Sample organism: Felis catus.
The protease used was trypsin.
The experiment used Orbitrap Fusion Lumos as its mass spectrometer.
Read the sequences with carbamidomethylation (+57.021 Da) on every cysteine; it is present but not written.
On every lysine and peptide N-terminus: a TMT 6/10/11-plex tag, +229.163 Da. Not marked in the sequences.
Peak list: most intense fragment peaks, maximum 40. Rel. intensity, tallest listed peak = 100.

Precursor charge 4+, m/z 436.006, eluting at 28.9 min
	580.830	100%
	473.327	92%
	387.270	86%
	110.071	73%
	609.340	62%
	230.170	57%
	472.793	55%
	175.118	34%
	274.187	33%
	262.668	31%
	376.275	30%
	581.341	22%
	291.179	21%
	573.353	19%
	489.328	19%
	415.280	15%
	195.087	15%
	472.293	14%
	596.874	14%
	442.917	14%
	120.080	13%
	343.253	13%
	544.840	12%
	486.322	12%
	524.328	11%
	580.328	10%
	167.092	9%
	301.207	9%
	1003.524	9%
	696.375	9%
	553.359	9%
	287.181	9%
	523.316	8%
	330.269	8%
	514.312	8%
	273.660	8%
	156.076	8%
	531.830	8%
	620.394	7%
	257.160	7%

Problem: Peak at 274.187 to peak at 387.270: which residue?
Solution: That is a gap of 113.083, so it matches leucine or isoleucine (L/I) (residue mass 113.084).

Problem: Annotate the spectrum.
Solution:
m/z 175.12: y1 +R
m/z 274.19: y2 +V
m/z 387.27: y3 +L
m/z 524.33: y4 +H
m/z 262.67: y4++
m/z 291.18: y5++ +G
m/z 696.38: y6 +D
m/z 343.25: b1 +I
m/z 472.29: b2 +E
m/z 415.28: b3++ +K
m/z 472.79: b4++ +D
m/z 523.32: b5++ +T
m/z 580.83: b6++ +D
m/z 609.34: b7++ +G
m/z 257.16: y2-NH3
m/z 514.31: b5-H2O++
m/z 167.09: int. GH-CO
m/z 195.09: int. GH
m/z 110.07: Imm-H
m/z 230.17: cleaved tag

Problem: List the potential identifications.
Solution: IEKDTDGHLVR
Assignment confidence: 99%